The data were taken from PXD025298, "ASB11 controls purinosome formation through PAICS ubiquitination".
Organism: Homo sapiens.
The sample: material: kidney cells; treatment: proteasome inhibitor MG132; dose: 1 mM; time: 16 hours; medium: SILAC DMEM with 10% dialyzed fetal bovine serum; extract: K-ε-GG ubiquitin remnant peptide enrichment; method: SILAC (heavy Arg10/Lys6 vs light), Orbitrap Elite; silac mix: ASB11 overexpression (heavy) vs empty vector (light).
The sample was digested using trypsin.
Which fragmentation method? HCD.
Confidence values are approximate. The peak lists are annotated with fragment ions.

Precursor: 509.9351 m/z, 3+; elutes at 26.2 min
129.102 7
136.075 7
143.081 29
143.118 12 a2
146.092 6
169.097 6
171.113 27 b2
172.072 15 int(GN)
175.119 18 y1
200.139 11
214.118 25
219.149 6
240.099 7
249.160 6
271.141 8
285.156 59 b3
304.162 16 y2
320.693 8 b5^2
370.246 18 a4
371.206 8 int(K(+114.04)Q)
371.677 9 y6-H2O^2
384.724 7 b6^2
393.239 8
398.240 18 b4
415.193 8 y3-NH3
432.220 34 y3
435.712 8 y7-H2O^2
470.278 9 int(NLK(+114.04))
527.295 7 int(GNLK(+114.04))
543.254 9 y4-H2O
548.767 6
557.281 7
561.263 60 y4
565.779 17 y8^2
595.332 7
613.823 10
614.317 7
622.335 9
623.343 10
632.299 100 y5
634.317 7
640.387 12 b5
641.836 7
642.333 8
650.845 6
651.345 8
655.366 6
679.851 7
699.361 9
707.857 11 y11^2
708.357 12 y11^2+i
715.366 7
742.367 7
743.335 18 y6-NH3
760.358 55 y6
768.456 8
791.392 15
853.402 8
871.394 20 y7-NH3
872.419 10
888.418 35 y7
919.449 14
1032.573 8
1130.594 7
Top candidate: LGNLK(+114.04)QQAEQER, probability 99%
Mods: a diglycine remnant of ubiquitin on K5
Intensity explained: 66%
Bond coverage: 11 of 11
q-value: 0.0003
Protein match: Outer kinetochore KNL1 complex subunit ZWINT (ZWINT, O95229)
Position in protein: 192-203
Species: Homo sapiens
Neutral mass: 1526.783 Da
Order not shown by the fragments: none